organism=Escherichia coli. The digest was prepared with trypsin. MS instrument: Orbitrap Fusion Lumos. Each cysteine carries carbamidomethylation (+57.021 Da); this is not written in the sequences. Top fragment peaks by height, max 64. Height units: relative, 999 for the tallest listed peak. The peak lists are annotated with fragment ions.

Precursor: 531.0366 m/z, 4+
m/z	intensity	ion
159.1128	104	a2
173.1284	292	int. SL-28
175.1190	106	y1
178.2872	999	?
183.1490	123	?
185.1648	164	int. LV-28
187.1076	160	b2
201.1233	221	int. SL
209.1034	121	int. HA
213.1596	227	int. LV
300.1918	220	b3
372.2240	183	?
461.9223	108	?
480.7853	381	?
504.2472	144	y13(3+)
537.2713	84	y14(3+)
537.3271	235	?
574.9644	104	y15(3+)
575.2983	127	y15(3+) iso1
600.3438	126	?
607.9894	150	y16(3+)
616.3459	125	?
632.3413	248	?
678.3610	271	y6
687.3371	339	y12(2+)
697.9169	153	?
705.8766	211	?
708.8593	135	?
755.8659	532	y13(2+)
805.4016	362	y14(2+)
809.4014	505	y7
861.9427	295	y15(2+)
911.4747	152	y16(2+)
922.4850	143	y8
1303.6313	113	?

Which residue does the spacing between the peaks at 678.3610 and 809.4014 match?
The difference is 131.0404, which corresponds to methionine (M), residue mass 131.0405.

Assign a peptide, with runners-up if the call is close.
{"VSLVLVHAQDHLMTSMLAR": 0.99}